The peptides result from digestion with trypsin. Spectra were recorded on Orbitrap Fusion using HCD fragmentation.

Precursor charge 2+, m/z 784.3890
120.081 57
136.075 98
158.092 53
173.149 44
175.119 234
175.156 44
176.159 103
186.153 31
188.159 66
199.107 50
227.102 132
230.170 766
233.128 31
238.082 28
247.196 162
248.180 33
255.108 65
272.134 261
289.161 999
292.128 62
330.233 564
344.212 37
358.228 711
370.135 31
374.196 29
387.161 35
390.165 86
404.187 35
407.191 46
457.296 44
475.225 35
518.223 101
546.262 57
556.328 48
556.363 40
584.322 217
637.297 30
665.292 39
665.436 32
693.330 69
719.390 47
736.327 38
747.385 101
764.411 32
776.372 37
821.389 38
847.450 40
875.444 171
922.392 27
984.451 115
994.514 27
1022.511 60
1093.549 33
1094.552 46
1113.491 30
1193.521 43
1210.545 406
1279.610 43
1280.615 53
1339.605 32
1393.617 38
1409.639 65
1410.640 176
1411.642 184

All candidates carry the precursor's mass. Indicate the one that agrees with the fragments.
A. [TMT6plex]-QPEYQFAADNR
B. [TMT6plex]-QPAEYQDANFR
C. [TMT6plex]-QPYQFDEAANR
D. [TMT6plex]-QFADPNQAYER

A fits best. Matched b and y ions by option: 17 for A, 4 for B, 6 for C and 3 for D.

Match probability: 99%
Explained peaks:
y2: 289.161
intact tag: 230.170
b1: 358.228
a1: 330.233
y10: 1210.545
y2-NH3: 272.134
y1: 175.119
b3: 584.322
b5: 875.444
internal PE: 227.102
y8: 984.451
b4: 747.385
internal PEYQ: 518.223
imm. Y: 136.075
internal PEY: 390.165
y6: 693.330
internal YQ: 292.128
b6: 1022.511
imm. F: 120.081
y5: 546.262
b9 iso1: 1280.615
y1-NH3: 158.092
internal PE-CO: 199.107
a3: 556.328
a4: 719.390
b9: 1279.610
y10-NH3: 1193.521
a5: 847.450
internal PEYQF: 665.292
internal PEYQFA: 736.327
y7: 821.389
y4: 475.225
y3-NH3: 387.161
y3: 404.187
b7: 1093.549
y9: 1113.491
a6: 994.514